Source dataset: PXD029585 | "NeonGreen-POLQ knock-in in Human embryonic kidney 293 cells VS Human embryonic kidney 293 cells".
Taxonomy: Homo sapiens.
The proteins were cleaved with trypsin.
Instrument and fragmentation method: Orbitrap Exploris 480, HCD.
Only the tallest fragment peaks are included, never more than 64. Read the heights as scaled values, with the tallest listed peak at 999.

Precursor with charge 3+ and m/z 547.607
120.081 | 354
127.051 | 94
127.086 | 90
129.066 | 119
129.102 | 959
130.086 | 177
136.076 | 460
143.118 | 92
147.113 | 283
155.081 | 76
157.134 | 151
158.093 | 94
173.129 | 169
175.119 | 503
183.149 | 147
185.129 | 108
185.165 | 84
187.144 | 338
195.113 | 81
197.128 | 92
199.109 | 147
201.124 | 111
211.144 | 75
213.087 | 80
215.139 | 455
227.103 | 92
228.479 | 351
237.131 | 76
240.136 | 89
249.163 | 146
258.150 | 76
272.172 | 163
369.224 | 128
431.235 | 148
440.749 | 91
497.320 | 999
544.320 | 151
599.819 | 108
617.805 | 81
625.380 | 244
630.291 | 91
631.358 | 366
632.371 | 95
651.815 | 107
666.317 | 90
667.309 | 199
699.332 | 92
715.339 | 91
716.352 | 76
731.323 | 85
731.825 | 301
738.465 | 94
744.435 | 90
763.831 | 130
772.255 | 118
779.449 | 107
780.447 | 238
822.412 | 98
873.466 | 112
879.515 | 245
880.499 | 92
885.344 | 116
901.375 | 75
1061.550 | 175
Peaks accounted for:
ion	m/z
y1	147.11
y4	497.32
y4++	249.16
y5	625.38
y6	738.47
y12++	599.82
b2	211.14
y1-H2O	129.10
y1-NH3	130.09
b10-H2O	885.34
a2	183.15
Candidates, best first:
1) LPECGSGDGSLQPPRK - 0.90
Mods: none; Formula: C68H113N21O24S; Theoretical neutral mass: 1639.7988 Da; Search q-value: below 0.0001; Protein: DNA-directed RNA polymerase, mitochondrial (POLRMT, O00411); Position in protein: 91-106; Neutral mass: 1639.799 Da; Stretches of unproven order: L1-P2, E3-C4, G5-S10, P13-R15